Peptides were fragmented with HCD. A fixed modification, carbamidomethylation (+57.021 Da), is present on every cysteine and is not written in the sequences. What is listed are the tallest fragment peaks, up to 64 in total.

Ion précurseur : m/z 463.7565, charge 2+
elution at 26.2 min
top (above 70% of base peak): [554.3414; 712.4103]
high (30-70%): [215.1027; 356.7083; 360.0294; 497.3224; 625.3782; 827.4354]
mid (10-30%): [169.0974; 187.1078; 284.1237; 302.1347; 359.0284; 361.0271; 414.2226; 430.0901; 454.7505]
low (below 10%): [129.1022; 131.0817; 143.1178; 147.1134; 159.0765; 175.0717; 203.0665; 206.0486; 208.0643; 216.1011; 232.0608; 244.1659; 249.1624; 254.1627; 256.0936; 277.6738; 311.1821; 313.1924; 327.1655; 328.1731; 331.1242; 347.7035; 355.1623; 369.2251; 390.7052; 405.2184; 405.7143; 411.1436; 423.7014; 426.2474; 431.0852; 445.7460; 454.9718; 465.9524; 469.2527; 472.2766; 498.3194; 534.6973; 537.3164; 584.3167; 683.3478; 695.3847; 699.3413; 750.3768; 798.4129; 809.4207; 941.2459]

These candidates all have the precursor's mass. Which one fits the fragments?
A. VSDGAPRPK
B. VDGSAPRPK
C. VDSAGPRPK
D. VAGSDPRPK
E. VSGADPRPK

Answer: C
Matched ions (b and y): 12 for A, 11 for B, 16 for C, 8 for D and 9 for E.

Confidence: near certain
Ions assigned: 147.1134 -> y1, 244.1659 -> y2, 497.3224 -> y4, 249.1624 -> y4++, 554.3414 -> y5, 277.6738 -> y5++, 625.3782 -> y6, 313.1924 -> y6++, 712.4103 -> y7, 356.7083 -> y7++, 827.4354 -> y8, 414.2226 -> y8++, 215.1027 -> b2, 302.1347 -> b3, 683.3478 -> b7, 390.7052 -> b8++, 129.1022 -> y1-H2O, 537.3164 -> y5-NH3, 695.3847 -> y7-NH3, 347.7035 -> y7-H2O++, 809.4207 -> y8-H2O, 405.2184 -> y8-H2O++, 284.1237 -> b3-H2O, 355.1623 -> b4-H2O, 187.1078 -> a2, 454.7505 -> precursor-H2O++, 131.0817 -> SA-CO internal, 159.0765 -> SA internal, 175.0717 -> DS-CO internal, 203.0665 -> DS internal, 254.1627 -> PR internal, 311.1821 -> GPR internal, 331.1242 -> DSAG internal